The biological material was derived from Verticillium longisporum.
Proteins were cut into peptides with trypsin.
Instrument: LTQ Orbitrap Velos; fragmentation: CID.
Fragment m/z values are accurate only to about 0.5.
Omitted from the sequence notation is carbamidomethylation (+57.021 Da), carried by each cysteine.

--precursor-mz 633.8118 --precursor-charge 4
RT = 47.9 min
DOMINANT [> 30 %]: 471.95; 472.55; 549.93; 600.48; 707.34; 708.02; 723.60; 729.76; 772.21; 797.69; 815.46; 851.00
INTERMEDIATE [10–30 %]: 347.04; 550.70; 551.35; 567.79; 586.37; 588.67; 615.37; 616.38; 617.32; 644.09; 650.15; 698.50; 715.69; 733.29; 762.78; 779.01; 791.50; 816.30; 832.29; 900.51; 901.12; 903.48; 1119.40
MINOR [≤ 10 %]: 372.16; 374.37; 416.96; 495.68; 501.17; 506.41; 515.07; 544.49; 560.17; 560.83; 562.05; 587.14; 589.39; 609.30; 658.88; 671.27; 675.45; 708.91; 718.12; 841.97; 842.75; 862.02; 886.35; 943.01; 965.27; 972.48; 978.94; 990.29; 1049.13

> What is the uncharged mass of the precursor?
That works out to 2531.218 Da: (m/z − 1.00728) × 4.

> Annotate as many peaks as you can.
y9(2+)	506.41
y10(2+)	549.93
y12(2+)	658.88
y13(2+)	707.34
y13(3+)	471.95
y14(2+)	772.21
y15(2+)	815.46
y16(2+)	851.00
y16(3+)	567.79
y17(2+)	900.51
y21(3+)	729.76
y23(3+)	797.69
b4	347.04
b7	586.37
b8	733.29
b9	832.29
b10	903.48
b11	990.29
b12	1119.40
b12(2+)	560.17
b15(2+)	718.12
b18(2+)	862.02
y16-H2O(2+)	841.97
b11-H2O	972.48
b12-H2O(2+)	551.35
b6 or y14(3+)	515.07

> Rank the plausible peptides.
AAGFPAAFVASEPFASSNPNIHSSR
Conf.: 0.99
Other possibilities: none

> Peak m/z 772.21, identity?
The ion observed at m/z 772.21 is y14(2+). It represents the last 14 residues (EPFASSNPNIHSSR), charge 2+.